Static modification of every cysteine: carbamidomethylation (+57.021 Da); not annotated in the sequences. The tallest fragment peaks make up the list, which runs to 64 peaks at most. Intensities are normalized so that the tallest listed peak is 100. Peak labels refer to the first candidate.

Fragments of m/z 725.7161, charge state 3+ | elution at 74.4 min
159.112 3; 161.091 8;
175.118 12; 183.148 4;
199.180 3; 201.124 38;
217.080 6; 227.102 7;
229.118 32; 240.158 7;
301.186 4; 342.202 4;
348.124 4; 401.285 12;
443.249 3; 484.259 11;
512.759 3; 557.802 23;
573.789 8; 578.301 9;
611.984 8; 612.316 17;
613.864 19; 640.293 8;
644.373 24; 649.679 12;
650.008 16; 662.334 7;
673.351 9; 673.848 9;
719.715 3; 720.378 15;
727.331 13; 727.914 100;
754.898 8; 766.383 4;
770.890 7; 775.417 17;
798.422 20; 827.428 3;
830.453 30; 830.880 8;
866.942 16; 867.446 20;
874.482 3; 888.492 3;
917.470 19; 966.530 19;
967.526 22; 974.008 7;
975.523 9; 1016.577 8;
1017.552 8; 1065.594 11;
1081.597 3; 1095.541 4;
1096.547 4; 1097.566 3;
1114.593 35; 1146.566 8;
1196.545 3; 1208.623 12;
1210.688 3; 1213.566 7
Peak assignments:
mz,ion
175.118,y1+
401.285,y3+
644.373,y6+
830.453,y7+
967.526,y8+
484.259,y8++
754.898,y13++
798.422,y14++
866.942,y15++
917.470,y16++
611.984,y16+++
974.008,y17++
649.679,y17+++
229.118,b2+
342.202,b3+
443.249,b4+
512.759,b9++
1095.541,b10+
1208.623,b11+
673.351,b12++
766.383,b13++
201.124,a2+
719.715,parent-H2O+++
612.316,y16+++ M+1
650.008,y17+++ M+1
673.848,b12++ M+1
867.446,y15++ M+1
1096.547,b10+ M+1
Proposed sequence: DIITHSTQQALHWGADLLR, 99%
PTMs: none
Elemental formula: C96H151N29O29
Theoretical neutral mass: 2174.1232 Da
Intensity explained: 49%
Bonds covered: 12 of 18
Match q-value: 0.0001
Order not fixed by the main ion series: D1-I2, T7-Q9, G14-D16

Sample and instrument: Organism: Synechocystis sp. PCC 6803 substr. GT-S. Digested with trypsin. For these measurements the instrument was Q Exactive HF.